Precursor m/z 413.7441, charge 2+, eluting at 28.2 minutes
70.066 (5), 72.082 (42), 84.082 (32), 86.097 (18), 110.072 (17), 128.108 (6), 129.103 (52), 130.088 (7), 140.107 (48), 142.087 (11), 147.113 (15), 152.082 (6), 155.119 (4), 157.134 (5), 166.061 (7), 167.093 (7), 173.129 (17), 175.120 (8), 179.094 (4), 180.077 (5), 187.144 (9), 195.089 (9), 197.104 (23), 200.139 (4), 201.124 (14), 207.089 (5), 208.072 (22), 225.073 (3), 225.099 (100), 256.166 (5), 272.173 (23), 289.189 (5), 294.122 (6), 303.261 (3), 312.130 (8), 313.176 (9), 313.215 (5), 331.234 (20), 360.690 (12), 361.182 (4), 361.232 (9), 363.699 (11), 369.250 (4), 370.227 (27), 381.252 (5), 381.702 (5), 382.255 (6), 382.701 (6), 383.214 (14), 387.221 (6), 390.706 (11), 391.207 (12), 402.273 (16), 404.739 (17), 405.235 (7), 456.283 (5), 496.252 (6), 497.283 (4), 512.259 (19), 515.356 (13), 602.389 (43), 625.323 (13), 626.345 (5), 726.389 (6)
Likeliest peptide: SHSLAK(prop)K, 90%
Molecular formula: C36H63N11O11; From protein: Trifunctional enzyme subunit beta, mitochondrial (HADHB, P55084); Residues: 248-254; Protein's organism: Homo sapiens; Residues whose order the peaks leave open: none
Fragment assignments:
70.066 5 n/a
72.082 42 n/a
84.082 32 Imm-K-NH3
86.097 18 Imm-L/I
110.072 17 Imm-H
128.108 6 n/a
129.103 52 y1-H2O
130.088 7 y1-NH3
140.107 48 n/a
142.087 11 n/a
147.113 15 y1
152.082 6 n/a
155.119 4 n/a
157.134 5 n/a
166.061 7 n/a
167.093 7 n/a
173.129 17 n/a
175.120 8 n/a
179.094 4 n/a
180.077 5 n/a
187.144 9 n/a
195.089 9 n/a
197.104 23 a2
200.139 4 n/a
201.124 14 n/a
207.089 5 b2-H2O
208.072 22 n/a
225.073 3 n/a
225.099 100 b2
256.166 5 n/a
272.173 23 n/a
289.189 5 n/a
294.122 6 b3-H2O
303.261 3 n/a
312.130 8 b3
313.176 9 n/a
313.215 5 n/a
331.234 20 y2
360.690 12 n/a
361.182 4 n/a
361.232 9 n/a
363.699 11 n/a
369.250 4 int LAK(prop)
370.227 27 y6^2
381.252 5 n/a
381.702 5 n/a
382.255 6 n/a
382.701 6 n/a
383.214 14 n/a
387.221 6 n/a
390.706 11 n/a
391.207 12 n/a
402.273 16 y3
404.739 17 precursor-H2O^2
405.235 7 precursor-NH3^2
456.283 5 int SLAK(prop)
496.252 6 b5
497.283 4 n/a
512.259 19 n/a
515.356 13 y4
602.389 43 y5
625.323 13 n/a
626.345 5 n/a
726.389 6 n/a

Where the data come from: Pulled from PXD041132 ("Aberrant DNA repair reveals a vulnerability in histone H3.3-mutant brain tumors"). organism=Homo sapiens. Experimental condition: strain: U2OS; material: cells (histone gel bands from total extract). Enzyme: trypsin. The measurements used Q Exactive HF as the mass spectrometer and HCD for fragmentation.